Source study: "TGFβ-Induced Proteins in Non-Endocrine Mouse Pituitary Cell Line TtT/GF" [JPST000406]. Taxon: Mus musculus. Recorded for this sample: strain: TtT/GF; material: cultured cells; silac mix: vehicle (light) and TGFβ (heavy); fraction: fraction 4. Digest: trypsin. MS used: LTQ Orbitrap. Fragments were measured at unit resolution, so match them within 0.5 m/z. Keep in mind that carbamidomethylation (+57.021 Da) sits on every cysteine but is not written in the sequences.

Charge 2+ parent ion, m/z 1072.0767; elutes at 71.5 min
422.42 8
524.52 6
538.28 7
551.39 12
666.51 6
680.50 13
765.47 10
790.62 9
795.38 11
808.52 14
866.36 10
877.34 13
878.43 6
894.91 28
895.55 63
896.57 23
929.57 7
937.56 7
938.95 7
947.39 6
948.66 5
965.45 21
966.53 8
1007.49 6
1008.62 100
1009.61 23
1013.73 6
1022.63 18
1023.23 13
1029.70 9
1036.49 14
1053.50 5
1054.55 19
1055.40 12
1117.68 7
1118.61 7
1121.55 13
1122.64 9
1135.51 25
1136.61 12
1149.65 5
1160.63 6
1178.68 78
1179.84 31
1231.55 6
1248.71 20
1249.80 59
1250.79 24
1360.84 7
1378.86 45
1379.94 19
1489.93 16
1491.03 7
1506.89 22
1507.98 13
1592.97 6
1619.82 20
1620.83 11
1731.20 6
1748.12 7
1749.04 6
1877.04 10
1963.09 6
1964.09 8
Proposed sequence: VPAQQLQEAGILSQEELQR[+6.0201] - high, 99%
Chemical formula: C85[13C]6H153N27O32
Monoisotopic mass: 2142.1376 Da
Intensity explained: 71%
Species: Mus musculus
Stretches of unproven order: V1-Q4, L17-Q18
Interpreted peaks: y3 = 422.42; b5 = 524.52; y4 = 551.39; y5 = 680.50; b7 = 765.47; y6 = 808.52; y7 = 895.55; y7 13C = 896.57; y16-H2O^2+ = 929.57; a9 = 937.56; b9-NH3 = 948.66; y8 = 1008.62; y8 13C = 1009.61; y18-H2O^2+ = 1013.73; b10 = 1022.63; b11-H2O = 1117.68; b11-NH3 = 1118.61; y10-H2O = 1160.63; y10 = 1178.68; y10 13C = 1179.84; b12 = 1248.71; y11 = 1249.80; y11 13C = 1250.79; y12-H2O = 1360.84; y12 = 1378.86; y12 13C = 1379.94; y13-NH3 = 1489.93; y13-NH3 13C = 1491.03; y13 = 1506.89; y13 13C = 1507.98; b15 = 1592.97; y14 = 1619.82; y14 13C = 1620.83; y15 = 1748.12; y15 13C = 1749.04; b18 = 1963.09; b18 13C = 1964.09